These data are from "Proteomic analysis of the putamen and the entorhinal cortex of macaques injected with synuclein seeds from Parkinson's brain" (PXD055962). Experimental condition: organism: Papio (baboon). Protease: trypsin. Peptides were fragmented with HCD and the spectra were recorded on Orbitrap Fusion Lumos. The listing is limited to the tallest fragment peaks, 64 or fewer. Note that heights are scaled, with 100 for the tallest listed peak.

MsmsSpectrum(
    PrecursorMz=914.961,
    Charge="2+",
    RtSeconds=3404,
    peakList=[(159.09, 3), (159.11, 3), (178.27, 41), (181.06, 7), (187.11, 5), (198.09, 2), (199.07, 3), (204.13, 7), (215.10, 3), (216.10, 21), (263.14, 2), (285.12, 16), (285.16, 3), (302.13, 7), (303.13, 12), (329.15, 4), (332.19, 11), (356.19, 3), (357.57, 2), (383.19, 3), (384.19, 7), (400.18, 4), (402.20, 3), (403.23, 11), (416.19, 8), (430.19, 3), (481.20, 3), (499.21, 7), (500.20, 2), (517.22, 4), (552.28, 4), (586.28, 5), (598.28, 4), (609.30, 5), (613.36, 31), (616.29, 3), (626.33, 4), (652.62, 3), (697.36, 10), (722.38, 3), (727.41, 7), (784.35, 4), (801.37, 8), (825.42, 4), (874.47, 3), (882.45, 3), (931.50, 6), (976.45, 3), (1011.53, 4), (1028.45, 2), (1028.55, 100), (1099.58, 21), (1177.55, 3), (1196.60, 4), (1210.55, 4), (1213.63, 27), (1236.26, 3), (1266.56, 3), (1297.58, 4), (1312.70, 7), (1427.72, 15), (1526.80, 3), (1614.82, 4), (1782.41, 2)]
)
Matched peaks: y2 +GK (204.13), y4 +GA (332.19), y5 +A (403.23), y7 +PL (613.36), y8 +N (727.41), y9 +F (874.47), y10 +G (931.50), y11 +P (1028.55), y12 +A (1099.58), y13 +N (1213.63), y14 +V (1312.70), y15 +D (1427.72), y16 +V (1526.80), b2 +SQ (216.10), b3 +S (303.13), b4 +V (402.20), b5 +D (517.22), b6 +V (616.29), b8 +NA (801.37), y2-17 (187.11), y11-17 (1011.53), y13-17 (1196.60), b2-18 (198.09), b2-17 (199.07), b3-18 (285.12), b4-18 (384.19), b5-18 (499.21), b5-17 (500.20), b6-18 (598.28), b8-17 (784.35), int. VD (215.10), int. VNA (285.16), int. SVD (302.13), int. DVN (329.15), int. DVNA (400.18), int. PGFN (416.19), int. QSVD (430.19), int. PGFNPL (626.33)
Candidates, best first:
#1 SQSVDVNAPGFNPLAGAGK	more likely than not, 75%
Precursor neutral mass: 1827.907 Da